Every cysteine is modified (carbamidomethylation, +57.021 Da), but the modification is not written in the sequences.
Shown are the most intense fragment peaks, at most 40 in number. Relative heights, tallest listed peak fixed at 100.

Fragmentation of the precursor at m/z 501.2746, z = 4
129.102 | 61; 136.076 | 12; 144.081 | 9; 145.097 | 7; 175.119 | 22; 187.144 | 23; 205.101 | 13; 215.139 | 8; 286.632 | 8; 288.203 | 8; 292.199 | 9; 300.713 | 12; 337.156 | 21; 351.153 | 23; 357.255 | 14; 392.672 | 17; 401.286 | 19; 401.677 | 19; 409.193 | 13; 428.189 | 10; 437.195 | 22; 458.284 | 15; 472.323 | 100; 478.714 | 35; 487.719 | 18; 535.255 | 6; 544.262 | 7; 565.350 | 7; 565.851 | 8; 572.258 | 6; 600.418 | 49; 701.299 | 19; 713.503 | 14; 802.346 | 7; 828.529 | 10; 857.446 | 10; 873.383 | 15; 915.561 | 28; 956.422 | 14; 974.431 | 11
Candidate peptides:
  HRDYETATLSDIKALIR, 0.99
Mods: none | Bond coverage: 14 of 16 | Neutral mass: 2001.069 Da | Order not shown by the fragments: H1-D3
Annotation:
* 472.323 = y4
* 600.418 = y5
* 478.714 = b8-H2O^2
* 915.561 = y8
* 351.153 = b5^2
* 187.144 = internal-TL-CO
* 175.119 = y1
* 437.195 = b7^2
* 701.299 = b5
* 401.286 = y3
* 401.677 = b6^2
* 487.719 = b8^2
* 392.672 = b6-H2O^2
* 458.284 = y8^2
* 873.383 = b7
* 713.503 = y6
* 357.255 = y6^2
* 956.422 = b8-H2O
* 409.193 = b3
* 205.101 = b3^2
* 300.713 = y5^2
* 136.076 = immonium Y
* 974.431 = b8
* 828.529 = y7
* 428.189 = b7-H2O^2
* 292.199 = y5-NH3^2
* 215.139 = internal-TL
* 565.851 = y10^2+i
* 286.632 = b4^2
* 288.203 = y2
* 802.346 = b6
* 565.350 = y10^2
* 544.262 = b9^2
* 572.258 = b4
* 535.255 = b9-H2O^2

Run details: Sample organism: Homo sapiens. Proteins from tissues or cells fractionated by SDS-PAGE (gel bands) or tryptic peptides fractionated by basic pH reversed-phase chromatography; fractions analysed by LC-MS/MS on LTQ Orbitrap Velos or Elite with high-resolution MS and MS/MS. Sample details: clinical group: histologically normal; time: fetal; material: heart; extract: basic reversed-phase peptide fractionation; method: basic reversed-phase fractionation, LTQ Orbitrap Elite; fraction: 14. Cleaved with trypsin. Precursors were fragmented using HCD.